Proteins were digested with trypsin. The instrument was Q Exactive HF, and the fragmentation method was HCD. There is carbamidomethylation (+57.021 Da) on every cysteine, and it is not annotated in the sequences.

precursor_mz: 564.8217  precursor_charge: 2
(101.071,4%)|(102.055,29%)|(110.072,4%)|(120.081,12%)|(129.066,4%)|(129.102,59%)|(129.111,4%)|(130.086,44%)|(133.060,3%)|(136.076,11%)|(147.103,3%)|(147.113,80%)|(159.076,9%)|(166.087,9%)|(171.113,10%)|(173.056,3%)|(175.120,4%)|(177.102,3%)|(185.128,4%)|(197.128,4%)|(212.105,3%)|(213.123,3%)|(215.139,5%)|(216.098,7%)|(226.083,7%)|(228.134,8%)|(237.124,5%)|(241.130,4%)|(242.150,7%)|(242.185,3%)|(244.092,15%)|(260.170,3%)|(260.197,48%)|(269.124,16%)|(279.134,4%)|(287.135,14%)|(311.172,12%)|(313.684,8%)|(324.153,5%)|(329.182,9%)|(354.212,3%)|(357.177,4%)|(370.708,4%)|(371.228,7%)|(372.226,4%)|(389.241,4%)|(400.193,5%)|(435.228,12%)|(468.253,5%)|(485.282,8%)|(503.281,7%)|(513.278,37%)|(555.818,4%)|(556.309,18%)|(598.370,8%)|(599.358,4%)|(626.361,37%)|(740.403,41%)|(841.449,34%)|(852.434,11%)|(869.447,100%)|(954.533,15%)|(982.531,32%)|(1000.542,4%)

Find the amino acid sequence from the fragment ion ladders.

The neutral mass is 1127.629 Da for the 2+ precursor at m/z 564.8217.

y series | from C-terminus | start H2O + H+ (19.018):
y1 147.113: +128.095 = K
y2 260.197: +113.084 = L/I
y3 389.241: +129.044 = E
y4 503.281: +114.040 = N
From the last y ion to the intact peptide (MH+): 625.36 = an unassigned stretch

With a proton (1.007) as the starting point, the b ladder from the N-terminus reads:
b(n) 400.193: +399.186 = an unassigned stretch
b(n) 513.278: +113.085 = L/I
b(n) 626.361: +113.083 = L/I
b(n) 740.403: +114.042 = N
b(n) 869.447: +129.044 = E
b(n) 982.531: +113.084 = L/I
The last b ion falls 128.09 short of MH+ minus water, which corresponds to K

Result: [399.186 Da]LLNELK, incomplete where a mass is shown. L stands for leucine or isoleucine, which have the same mass.

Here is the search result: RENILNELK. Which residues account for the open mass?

Gap 399.186 -> REN (399.187)
The whole peptide comes to 1127.630 Da, against 1127.629 measured.

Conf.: secure, 99%
Fragment matches: 102.055: imm E, 129.102: y1-H2O, 129.111: a1, 130.086: y1-NH3, 147.113: y1, 216.098: EN-CO internal, 226.083: EN-H2O internal, 228.134: NI internal, 242.185: y2-H2O, 244.092: EN internal, 260.197: y2, 269.124: b2-NH3, 313.684: b5(2+), 357.177: ENI internal, 370.708: b6(2+), 371.228: y3-H2O, 389.241: y3, 400.193: b3, 435.228: b7(2+), 485.282: a4, 503.281: y4, 513.278: b4, 555.818: prec-H2O(2+), 556.309: prec-NH3(2+), 598.370: a5, 626.361: b5, 740.403: b6, 841.449: a7, 869.447: b7, 954.533: y8-H2O, 982.531: b8